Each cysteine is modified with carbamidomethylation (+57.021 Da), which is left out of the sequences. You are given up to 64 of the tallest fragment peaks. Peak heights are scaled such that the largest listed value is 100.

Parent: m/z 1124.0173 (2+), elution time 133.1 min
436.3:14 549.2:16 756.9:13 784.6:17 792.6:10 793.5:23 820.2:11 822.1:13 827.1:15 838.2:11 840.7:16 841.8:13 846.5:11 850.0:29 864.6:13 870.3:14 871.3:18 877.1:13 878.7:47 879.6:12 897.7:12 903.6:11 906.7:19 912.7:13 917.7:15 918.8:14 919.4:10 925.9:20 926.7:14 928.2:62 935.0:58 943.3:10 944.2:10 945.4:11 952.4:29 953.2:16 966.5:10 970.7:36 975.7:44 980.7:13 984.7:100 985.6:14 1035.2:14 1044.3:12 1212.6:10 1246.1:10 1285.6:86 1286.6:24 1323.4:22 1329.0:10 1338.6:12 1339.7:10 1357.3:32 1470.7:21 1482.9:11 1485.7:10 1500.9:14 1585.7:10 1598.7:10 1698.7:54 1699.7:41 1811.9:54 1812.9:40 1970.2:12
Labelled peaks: 436.3 -> y4, 549.2 -> y5, 793.5 -> b13++, 850.0 -> b14++, 906.7 -> y8 or b15++, 935.0 -> b16++, 984.7 -> b17++, 1212.6 -> b10, 1338.6 -> y11, 1339.7 -> y11 M+1, 1470.7 -> b12, 1485.7 -> y12, 1585.7 -> b13, 1598.7 -> y13, 1698.7 -> b14, 1699.7 -> b14 M+1, 1811.9 -> b15, 1812.9 -> b15 M+1
Putative peptide: LDGAEYLM[+15.9949]M[+15.9949]REEDILGVFN
Confidence in the match: 99%
Alternative assignments: none close
Chemical formula: C97H151N23O34S2 | Monoisotopic mass: 2246.0235 Da | Mass error: -1.5 ppm | Share of listed intensity explained: 38% | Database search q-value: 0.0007 | Protein's organism: Bdellovibrio bacteriovorus

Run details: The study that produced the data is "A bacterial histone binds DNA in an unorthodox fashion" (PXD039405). Sample conditions: organism: Bdellovibrio bacteriovorus; material: cells; extract: sucrose gradient top fraction (soluble cytosolic proteins); method: LTQ Orbitrap Velos, CID, 120 min stepped gradient. The digest was prepared with trypsin. Peptide fragmentation: CID. Fragment masses are of low resolution, good to about 0.5 m/z.